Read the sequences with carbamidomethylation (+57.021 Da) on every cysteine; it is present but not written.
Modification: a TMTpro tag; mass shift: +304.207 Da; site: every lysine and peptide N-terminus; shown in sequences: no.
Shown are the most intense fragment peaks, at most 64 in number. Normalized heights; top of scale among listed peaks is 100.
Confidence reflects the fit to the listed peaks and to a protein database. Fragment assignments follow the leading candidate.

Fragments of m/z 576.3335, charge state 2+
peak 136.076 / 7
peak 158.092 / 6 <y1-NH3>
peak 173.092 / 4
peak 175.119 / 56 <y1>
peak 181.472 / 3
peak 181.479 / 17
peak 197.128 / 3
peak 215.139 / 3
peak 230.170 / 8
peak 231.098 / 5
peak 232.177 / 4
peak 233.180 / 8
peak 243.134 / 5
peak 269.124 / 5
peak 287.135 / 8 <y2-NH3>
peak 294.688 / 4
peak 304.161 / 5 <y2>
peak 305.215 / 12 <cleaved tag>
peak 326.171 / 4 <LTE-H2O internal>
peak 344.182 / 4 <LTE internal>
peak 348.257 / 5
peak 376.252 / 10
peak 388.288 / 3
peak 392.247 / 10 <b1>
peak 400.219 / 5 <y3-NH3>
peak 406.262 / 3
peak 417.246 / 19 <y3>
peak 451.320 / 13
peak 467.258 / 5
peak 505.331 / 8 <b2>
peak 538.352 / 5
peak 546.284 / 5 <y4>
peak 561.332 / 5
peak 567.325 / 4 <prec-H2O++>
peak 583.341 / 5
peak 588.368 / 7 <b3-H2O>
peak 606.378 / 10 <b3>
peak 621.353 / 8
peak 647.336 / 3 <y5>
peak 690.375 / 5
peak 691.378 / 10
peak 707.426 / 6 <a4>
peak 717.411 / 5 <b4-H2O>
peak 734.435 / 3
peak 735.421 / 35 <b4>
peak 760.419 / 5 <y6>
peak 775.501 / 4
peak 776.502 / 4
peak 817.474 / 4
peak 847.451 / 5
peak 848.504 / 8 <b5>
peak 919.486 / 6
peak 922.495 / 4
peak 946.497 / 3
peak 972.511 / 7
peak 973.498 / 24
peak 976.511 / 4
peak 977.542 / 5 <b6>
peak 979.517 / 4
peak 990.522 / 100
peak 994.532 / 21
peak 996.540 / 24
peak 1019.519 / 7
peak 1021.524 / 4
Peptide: SLTEIER - 99%
Modified residues: only the fixed ones; Formula: C43[13C]7H87N11[15N]2O17; Theoretical neutral mass: 1150.6518 Da; Precursor mass error: +0.5 ppm; From protein: Huntingtin-interacting protein 1 (Hip1, Q8VD75); Residues: 453-459; Taxon: Mus musculus; Neutral mass: 1150.652 Da; Stretches of unproven order: none

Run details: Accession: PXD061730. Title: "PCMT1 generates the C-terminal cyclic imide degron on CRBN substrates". Species listed for the study: Homo sapiens and Mus musculus. Experimental condition: run type: fraction series; material: hippocampus; tmt channels: wild type and Crbn knockout mice (4 each); fraction: 14. Enzyme: trypsin. Acquisition details: instrument Orbitrap Eclipse, fragmentation HCD.